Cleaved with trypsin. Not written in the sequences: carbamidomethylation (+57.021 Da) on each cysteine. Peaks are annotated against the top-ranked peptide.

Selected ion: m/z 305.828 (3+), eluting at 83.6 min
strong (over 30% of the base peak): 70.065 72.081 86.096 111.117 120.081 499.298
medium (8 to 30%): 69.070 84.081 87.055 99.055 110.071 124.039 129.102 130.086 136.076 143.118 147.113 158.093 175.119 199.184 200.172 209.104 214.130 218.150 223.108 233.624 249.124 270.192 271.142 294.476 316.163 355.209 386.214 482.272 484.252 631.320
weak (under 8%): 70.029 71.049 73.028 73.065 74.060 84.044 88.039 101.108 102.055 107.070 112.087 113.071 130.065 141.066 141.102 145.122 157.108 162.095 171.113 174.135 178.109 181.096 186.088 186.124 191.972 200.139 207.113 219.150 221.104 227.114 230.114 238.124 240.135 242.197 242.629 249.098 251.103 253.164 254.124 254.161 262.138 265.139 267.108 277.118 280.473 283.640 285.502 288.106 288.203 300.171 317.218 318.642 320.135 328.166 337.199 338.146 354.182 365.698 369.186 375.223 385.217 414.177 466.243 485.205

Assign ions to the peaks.
147.113 [y1] | 74.060 [y1^2] | 218.150 [y2] | 355.209 [y3] | 178.109 [y3^2] | 484.252 [y4] | 242.629 [y4^2] | 631.320 [y5] | 316.163 [y5^2] | 365.698 [y6^2] | 186.088 [b2] | 129.102 [y1-18] | 130.086 [y1-17] | 200.139 [y2-18] | 337.199 [y3-18] | 466.243 [y4-18] | 233.624 [y4-18^2] | 87.055 [a1] | 158.093 [a2] | 320.135 [EHA-18 internal] | 338.146 [EHA internal] | 414.177 [FEH internal] | 72.081 [Imm-V] | 84.044 [Imm-E-18] | 84.081 [Imm-K-17] | 101.108 [Imm-K] | 102.055 [Imm-E] | 110.071 [Imm-H] | 120.081 [Imm-F]

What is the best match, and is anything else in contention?
NAVFEHAK (99%)

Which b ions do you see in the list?
b2.

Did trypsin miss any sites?
No.